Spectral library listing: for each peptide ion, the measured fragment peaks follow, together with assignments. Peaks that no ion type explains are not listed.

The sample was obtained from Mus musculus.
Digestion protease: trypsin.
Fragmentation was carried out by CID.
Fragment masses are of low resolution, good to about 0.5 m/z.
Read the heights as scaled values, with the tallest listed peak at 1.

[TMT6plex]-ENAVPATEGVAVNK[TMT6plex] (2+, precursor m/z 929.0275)
peak 376.09 0.020 y1
peak 490.13 0.064 y2
peak 516.09 0.048 a3
peak 544.08 0.238 b3
peak 545.08 0.024 b3 M+1
peak 589.16 0.049 y3
peak 615.17 0.076 a4
peak 643.19 0.619 b4
peak 644.22 0.055 b4 M+1
peak 660.22 0.068 y4
peak 811.18 0.027 b6
peak 816.28 0.088 y6
peak 817.25 0.013 y6 M+1
peak 912.14 0.023 b7
peak 1041.23 0.054 b8
peak 1042.15 0.013 b8 M+1
peak 1046.26 0.031 y8
peak 1197.38 0.064 b10
peak 1198.43 0.020 b10 M+1
peak 1214.68 1.000 y10
peak 1268.63 0.033 b11
peak 1367.47 0.049 b12
peak 1481.53 0.025 b13
peak 1482.61 0.010 b13 M+1
peak 1498.51 0.031 y13
peak 1499.45 0.011 y13 M+1
Chance of being right: 99%

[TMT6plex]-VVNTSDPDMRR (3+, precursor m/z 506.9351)
peak 175.08 0.035 y1
peak 231.64 0.305 y3(2+)
peak 328.96 0.039 b1
peak 337.72 1.000 y5(2+)
peak 500.97 0.097 parent-H2O(3+)
peak 672.62 0.039 b10(2+)
peak 845.14 0.407 b6
peak 846.28 0.107 b6 M+1
peak 1057.27 0.031 b8
peak 1058.22 0.014 b8 M+1
Chance of being right: 99%

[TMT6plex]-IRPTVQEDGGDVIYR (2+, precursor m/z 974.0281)
peak 499.21 0.075 b2
peak 550.18 0.581 y4
peak 551.19 0.280 y4 M+1
peak 699.68 0.107 b11(2+)
peak 779.15 1.000 y7
peak 805.64 0.139 b13(2+)
peak 894.12 0.125 y8
peak 1053.41 0.058 b7
peak 1168.40 0.700 b8
peak 1380.41 0.039 b11-NH3
peak 1381.38 0.029 b11-NH3 M+1
peak 1397.45 0.259 b11
peak 1448.44 0.066 y13
Chance of being right: 99%

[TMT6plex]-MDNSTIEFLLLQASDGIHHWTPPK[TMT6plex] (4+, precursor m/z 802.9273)
peak 285.80 0.161 y3(2+)
peak 376.27 0.201 y1
peak 473.23 0.124 y2
peak 510.75 0.193 b7(2+)
peak 566.27 0.115 y7(2+)
peak 570.20 0.662 y3
peak 571.17 0.273 y3 M+1
peak 651.63 0.468 y9(2+)
peak 671.40 0.224 y4
peak 672.30 0.075 y4 M+1
peak 709.05 0.170 y10(2+)
peak 752.73 0.832 y11(2+)
peak 778.30 0.082 b5
peak 788.36 1.000 y12(2+)
peak 843.31 0.404 y13-NH3(2+) or y13-H2O(2+)
peak 852.24 0.606 y13(2+)
peak 891.55 0.066 b6
peak 908.98 0.809 y14(2+)
peak 965.38 0.423 y15(2+)
peak 1020.31 0.201 b7
peak 1311.28 0.078 b21-H2O(2+)
Chance of being right: 99%

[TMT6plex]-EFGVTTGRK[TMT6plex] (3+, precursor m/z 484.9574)
peak 345.80 0.027 y4(2+)
peak 376.30 0.157 y1
peak 377.31 0.019 y1 M+1
peak 382.26 0.041 b5(2+)
peak 474.36 0.054 y7(2+)
peak 478.90 0.369 parent-H2O(3+)
peak 506.20 0.023 b2
peak 515.18 0.031 y2-NH3
peak 539.32 0.164 b8(2+)
peak 548.19 1.000 y8(2+)
peak 563.13 0.095 b3
peak 564.16 0.020 b3 M+1
peak 572.19 0.150 y3-NH3
peak 573.30 0.028 y3-NH3 M+1
peak 662.20 0.174 b4
peak 763.16 0.065 b5
peak 764.19 0.019 b5 M+1
Chance of being right: 99%